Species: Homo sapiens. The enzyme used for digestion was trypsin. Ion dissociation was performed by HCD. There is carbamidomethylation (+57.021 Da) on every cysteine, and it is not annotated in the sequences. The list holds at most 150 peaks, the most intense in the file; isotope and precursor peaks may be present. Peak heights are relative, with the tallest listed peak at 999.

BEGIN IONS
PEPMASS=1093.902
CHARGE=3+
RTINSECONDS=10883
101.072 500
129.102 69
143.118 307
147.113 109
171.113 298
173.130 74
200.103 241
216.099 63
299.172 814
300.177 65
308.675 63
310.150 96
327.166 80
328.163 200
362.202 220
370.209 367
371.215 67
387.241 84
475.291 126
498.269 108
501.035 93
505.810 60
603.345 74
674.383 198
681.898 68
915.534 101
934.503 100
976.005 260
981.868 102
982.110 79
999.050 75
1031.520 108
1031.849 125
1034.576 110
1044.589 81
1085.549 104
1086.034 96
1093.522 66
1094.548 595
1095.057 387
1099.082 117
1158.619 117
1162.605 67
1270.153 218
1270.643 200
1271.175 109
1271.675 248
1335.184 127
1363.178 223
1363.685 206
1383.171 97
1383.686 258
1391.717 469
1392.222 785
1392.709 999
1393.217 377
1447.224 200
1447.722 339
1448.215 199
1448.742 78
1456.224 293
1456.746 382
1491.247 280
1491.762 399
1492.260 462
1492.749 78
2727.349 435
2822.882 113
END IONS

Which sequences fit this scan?
AVQAQGGESQQEAQRLQAQLNELQAQLSQK
Est. probability: 99%
Not ruled out: n/a

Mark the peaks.
y1 147.113, y3 362.202, y4 475.291, y5 603.345, y6 674.383, y8 915.534, y9 1044.589, y10 1158.619, y11 1271.675, y16 2+ 934.503, y20 2+ 1162.605, y22 2+ 1270.153, y24 2+ 1363.178, y25 2+ 1391.717, y27 2+ 1491.247, b2 171.113, b3 299.172, b4 370.209, b5 498.269, y1-H2O 129.102, y25-NH3 2+ 1383.171, y26-NH3 2+ 1447.224, a2 143.118, internal-QA 200.103, internal-SQ 216.099, internal-QAQ 328.163, immonium Q 101.072, b3 isotope 300.177, b4 isotope 371.215, y22 2+ isotope 1270.643, y24 2+ isotope 1363.685, y25 2+ isotope 1392.222, y26-NH3 2+ isotope 1447.722, y26-NH3 2+ 2nd isotope 1448.215

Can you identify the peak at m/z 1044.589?
The peak at m/z 1044.589 comes from y9, that is, the last 9 residues (ELQAQLSQK), charge 1+.

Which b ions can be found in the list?
b2, b3, b4 and b5.